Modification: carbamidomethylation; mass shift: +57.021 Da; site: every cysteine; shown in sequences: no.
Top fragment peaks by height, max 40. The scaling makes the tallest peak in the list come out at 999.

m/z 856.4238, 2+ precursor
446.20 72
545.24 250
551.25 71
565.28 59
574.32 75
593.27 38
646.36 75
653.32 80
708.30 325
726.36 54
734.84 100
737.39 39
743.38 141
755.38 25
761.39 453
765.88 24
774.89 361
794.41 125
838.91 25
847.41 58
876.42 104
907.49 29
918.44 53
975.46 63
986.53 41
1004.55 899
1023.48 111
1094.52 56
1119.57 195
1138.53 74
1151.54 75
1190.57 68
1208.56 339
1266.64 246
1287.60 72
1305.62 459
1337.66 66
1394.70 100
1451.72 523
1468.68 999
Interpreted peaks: 545.24 [int(PGGAFD)]; 565.28 [a6]; 574.32 [y5]; 593.27 [b6]; 646.36 [int(PLGYSK)]; 708.30 [b7]; 726.36 [y14^2]; 734.84 [b14^2]; 737.39 [y6]; 765.88 [y15-H2O^2]; 774.89 [y15^2]; 794.41 [y7]; 847.41 [parent-H2O^2]; 907.49 [y8]; 918.44 [b9]; 975.46 [b10]; 986.53 [y9-H2O]; 1004.55 [y9]; 1119.57 [y10]; 1138.53 [b11]; 1266.64 [y11]; 1337.66 [y12]; 1394.70 [y13]; 1451.72 [y14]; 1468.68 [b14]
Possible identities:
* YPGGAFDPLGYSKDPK (almost certain, 99%)
Mods: none; Chemical formula: C80H114N18O24; Calculated mass: 1710.8253 Da; Share of listed intensity explained: 69%; Cleavages seen: 12 of 15; Protein's organism: Arabidopsis thaliana; Neutral mass: 1710.833 Da; Order not shown by the fragments: S12-D14, P15-K16

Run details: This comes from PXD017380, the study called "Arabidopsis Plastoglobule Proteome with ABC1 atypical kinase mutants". Species sampled: Arabidopsis thaliana. Protein digestion was performed with trypsin. Instrument = Q Exactive.